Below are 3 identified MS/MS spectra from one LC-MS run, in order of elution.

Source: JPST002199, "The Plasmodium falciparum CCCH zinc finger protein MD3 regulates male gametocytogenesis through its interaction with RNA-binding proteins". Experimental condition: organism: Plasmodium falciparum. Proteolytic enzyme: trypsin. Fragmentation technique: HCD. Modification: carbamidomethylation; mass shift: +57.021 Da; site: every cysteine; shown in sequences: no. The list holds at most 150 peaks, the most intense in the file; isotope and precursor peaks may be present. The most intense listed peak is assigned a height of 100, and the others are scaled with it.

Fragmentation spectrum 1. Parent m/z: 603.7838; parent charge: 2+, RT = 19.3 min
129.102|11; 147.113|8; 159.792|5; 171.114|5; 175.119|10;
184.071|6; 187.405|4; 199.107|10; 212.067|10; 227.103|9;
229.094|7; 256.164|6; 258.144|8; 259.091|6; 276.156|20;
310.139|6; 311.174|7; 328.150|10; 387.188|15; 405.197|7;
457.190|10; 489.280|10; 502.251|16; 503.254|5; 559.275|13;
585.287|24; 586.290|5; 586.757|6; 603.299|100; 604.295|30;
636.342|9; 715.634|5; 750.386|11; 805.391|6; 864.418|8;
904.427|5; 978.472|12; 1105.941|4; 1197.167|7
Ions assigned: 175.119 -> y1 +R; 489.280 -> y4 +SNI; 636.342 -> y5 +F; 750.386 -> y6 +N; 864.418 -> y7 +N; 978.472 -> y8 +N; 229.094 -> b2 +NN; 457.190 -> b4 +NN; 212.067 -> b2-NH3
Interpretation: NNNNNFSNIR (prob. 99%)
Elemental formula: C48H75N19O18; Calculated mass: 1205.5537 Da; Precursor error: -0.6 ppm; Order not fixed by the main ion series: S7-I9

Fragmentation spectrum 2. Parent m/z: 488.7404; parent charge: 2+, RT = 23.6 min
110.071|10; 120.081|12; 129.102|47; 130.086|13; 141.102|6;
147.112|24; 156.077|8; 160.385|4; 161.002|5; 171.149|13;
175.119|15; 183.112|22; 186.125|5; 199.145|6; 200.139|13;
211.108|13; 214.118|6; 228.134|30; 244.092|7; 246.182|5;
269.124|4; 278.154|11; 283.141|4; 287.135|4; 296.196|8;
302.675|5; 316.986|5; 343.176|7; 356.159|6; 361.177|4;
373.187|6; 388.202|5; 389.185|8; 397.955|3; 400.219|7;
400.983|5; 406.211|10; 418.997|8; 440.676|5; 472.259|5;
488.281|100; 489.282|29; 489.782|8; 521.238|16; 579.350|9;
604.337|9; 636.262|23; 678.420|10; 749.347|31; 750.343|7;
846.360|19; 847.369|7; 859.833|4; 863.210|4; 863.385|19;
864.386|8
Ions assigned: 147.112 -> y1 +K; 278.154 -> y2 +M; 406.211 -> y3 +Q; 521.238 -> y4 +D; 636.262 -> y5 +D; 749.347 -> y6 +L; 863.385 -> y7 +N; 228.134 -> b2 +LN; 129.102 -> y1-H2O; 130.086 -> y1-NH3; 388.202 -> y3-H2O; 389.185 -> y3-NH3; 846.360 -> y7-NH3; 211.108 -> b2-NH3; 200.139 -> a2; 244.092 -> int DQ; 750.343 -> y6 isotope; 847.369 -> y7-NH3 isotope; 864.386 -> y7 isotope
Interpretation: LNLDDQMK (prob. 99%)
Elemental formula: C40H69N11O15S; Calculated mass: 975.4695 Da; Precursor error: -3.4 ppm; Order not fixed by the main ion series: none

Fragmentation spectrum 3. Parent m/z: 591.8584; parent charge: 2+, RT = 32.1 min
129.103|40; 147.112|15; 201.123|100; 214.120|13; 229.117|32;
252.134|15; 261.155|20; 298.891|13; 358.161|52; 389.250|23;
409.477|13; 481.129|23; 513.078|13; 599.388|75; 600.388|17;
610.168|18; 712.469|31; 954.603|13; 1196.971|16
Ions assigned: 147.112 -> y1 +K; 261.155 -> y2 +N; 389.250 -> y3 +K; 599.388 -> y5 +PL; 712.469 -> y6 +I; 954.603 -> y8 +EI; 229.117 -> b2 +DI; 358.161 -> b3 +E; 129.103 -> y1-H2O; 201.123 -> a2; 600.388 -> y5 isotope
Interpretation: DIEIIPLKNK (prob. 99%)
Elemental formula: C54H95N13O16; Calculated mass: 1181.7020 Da; Precursor error: +0.2 ppm; Order not fixed by the main ion series: D1-I2, P6-L7